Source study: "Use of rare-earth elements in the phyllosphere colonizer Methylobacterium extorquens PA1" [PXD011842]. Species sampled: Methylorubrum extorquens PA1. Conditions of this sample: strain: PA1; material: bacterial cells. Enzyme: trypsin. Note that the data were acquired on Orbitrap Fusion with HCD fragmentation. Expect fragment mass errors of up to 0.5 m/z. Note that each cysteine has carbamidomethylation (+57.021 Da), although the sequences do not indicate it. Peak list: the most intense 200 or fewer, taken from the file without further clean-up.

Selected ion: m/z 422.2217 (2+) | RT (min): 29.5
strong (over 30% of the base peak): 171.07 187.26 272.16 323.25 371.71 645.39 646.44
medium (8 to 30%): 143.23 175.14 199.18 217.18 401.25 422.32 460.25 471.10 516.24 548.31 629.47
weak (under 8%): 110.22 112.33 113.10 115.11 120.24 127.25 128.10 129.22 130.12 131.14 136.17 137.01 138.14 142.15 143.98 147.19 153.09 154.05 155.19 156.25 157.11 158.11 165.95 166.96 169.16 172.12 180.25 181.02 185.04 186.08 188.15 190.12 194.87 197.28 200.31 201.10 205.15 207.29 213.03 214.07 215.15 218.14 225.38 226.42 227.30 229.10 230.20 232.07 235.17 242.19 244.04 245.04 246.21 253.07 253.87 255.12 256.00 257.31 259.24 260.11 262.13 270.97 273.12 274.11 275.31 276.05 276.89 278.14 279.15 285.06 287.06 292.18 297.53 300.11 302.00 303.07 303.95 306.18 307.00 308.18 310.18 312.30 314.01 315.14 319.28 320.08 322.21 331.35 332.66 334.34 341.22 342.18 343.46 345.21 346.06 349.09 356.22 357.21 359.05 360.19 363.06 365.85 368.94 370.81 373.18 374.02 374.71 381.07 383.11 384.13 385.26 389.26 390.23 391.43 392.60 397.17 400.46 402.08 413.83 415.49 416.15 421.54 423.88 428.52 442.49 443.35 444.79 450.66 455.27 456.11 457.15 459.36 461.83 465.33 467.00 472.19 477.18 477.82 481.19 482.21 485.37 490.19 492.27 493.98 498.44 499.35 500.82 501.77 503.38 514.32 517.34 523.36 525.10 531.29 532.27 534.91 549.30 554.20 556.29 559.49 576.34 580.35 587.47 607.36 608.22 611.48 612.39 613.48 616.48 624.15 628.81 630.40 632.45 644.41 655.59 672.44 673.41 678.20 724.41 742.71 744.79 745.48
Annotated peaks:
* 175.14 = y1
* 272.16 = y2
* 401.25 = y3
* 548.31 = y4
* 645.39 = y5
* 323.25 = y5++
* 371.71 = y6++
* 199.18 = b2
* 278.14 = b3-H2O
* 171.07 = a2
* 402.08 = y3 isotope
* 549.30 = y4 isotope
* 646.44 = y5 isotope
Peptide call: TPPFEPR
Assignment confidence: very high
Modifications: none
Formula: C39H58N10O11
Calculated mass: 842.4287 Da
Bonds covered: 6 of 6
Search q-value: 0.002
Measured neutral mass: 842.429 Da
Order taken from the database: none